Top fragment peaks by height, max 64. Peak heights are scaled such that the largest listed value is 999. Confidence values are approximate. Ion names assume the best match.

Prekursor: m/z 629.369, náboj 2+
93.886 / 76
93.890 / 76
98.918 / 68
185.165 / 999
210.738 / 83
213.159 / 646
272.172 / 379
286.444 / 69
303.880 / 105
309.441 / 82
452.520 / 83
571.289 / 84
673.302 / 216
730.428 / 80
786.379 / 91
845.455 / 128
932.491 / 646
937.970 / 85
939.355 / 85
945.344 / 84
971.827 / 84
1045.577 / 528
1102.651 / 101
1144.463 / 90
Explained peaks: 185.165 -> a2 | 213.159 -> b2 | 730.428 -> y6 | 845.455 -> y7 | 932.491 -> y8 | 1045.577 -> y9
Peptide call: LVISDLEDLIK - highly likely
Theoretical neutral mass: 1256.7228 Da
Explained intensity: 61%
Backbone bonds with an ion: 4 of 10
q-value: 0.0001
From protein: A-type ATP synthase subunit I (NCAV_0070, A0A2K5ANQ4)
Residues: 89-99
Taxon: Candidatus Nitrosocaldus
Precursor neutral mass: 1256.723 Da
Stretches of unproven order: L1-V2, L6-K11

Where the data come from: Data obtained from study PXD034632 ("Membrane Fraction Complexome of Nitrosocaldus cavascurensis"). Material from Candidatus Nitrosocaldus cavascurensis was analysed. Experimental condition: material: cell membrane fraction; medium: freshwater medium with 1 mM ammonium chloride and 1 mM pyruvate; setting: bioreactor batch culture at 68 °C, pH 7.0; extract: n-dodecyl-beta-D-maltoside solubilized membrane proteins, blue-native PAGE gel bands. For digestion, trypsin was used. The measurements were made on Q Exactive HF. Charge deconvolution was applied to those fragments whose charge was readable.